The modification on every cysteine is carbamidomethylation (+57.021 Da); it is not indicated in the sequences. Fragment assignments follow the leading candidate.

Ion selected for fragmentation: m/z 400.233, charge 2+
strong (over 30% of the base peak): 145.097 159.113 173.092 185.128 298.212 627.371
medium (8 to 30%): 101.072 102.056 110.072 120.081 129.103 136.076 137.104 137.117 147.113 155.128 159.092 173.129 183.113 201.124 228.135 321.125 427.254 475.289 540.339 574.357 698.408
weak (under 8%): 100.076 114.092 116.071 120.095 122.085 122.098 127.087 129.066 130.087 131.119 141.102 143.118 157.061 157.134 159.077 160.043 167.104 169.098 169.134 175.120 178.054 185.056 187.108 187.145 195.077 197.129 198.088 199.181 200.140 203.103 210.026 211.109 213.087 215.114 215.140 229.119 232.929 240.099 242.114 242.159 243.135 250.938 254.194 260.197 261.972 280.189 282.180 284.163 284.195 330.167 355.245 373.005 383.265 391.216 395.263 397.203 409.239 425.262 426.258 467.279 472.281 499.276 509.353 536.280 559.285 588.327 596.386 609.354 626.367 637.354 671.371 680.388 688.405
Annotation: 102.056: imm(E) | 145.097: a2 | 173.092: b2 | 185.128: y1 | 242.114: b3-H2O | 298.212: y2 | 330.167: internal SIE | 427.254: y3 | 540.339: y4 | 627.371: y5 | 698.408: y6
Shortlist:
#1 TASIELR[+10.0083]: confident
Modified residues: a heavy SILAC label on R7; Intensity explained: 39%; Order not shown by the fragments: none

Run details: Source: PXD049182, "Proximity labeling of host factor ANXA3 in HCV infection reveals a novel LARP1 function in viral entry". Experimental condition: organism: Homo sapiens; hepatitis C virus; strain: Huh7.5; material: cell lysate streptavidin pull-down; extract: biotinylated proteins, streptavidin enrichment, in-gel trypsin digest. Digested with trypsin. Instrument and fragmentation method: Q Exactive, HCD.